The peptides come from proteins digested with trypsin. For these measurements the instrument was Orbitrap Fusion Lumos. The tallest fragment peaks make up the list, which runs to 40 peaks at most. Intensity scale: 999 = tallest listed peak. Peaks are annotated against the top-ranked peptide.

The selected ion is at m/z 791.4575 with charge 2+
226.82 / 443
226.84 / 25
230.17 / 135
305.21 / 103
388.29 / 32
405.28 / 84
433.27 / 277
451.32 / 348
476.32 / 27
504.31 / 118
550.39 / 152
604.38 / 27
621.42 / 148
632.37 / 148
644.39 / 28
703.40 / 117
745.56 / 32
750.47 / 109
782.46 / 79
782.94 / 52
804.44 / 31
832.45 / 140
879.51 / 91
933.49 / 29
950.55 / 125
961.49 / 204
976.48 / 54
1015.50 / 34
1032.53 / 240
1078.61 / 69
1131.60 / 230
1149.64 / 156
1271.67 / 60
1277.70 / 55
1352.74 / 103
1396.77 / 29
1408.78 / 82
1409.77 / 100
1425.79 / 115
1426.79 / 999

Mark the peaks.
451.32 → y1
550.39 → y2
621.42 → y3
750.47 → y4
879.51 → y5
950.55 → y6
1078.61 → y7
1149.64 → y8
433.27 → b1
504.31 → b2
632.37 → b3
703.40 → b4
832.45 → b5
961.49 → b6
1032.53 → b7
1131.60 → b8
1015.50 → b7-NH3
405.28 → a1
476.32 → a2
604.38 → a3
933.49 → a6
782.46 → parent-H2O²⁺
782.94 → parent-NH3²⁺
305.21 → whole tag

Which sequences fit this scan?
(tmtpro)-QAQAEEAVK(tmtpro)
Reliability: firm

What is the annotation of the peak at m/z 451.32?
mz=451.32; ion=y1; description=the last residue (K), charge 1+

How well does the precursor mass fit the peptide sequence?
Computed m/z 791.4582, giving -0.9 ppm error.

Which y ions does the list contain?
y1, y2, y3, y4, y5, y6, y7 and y8.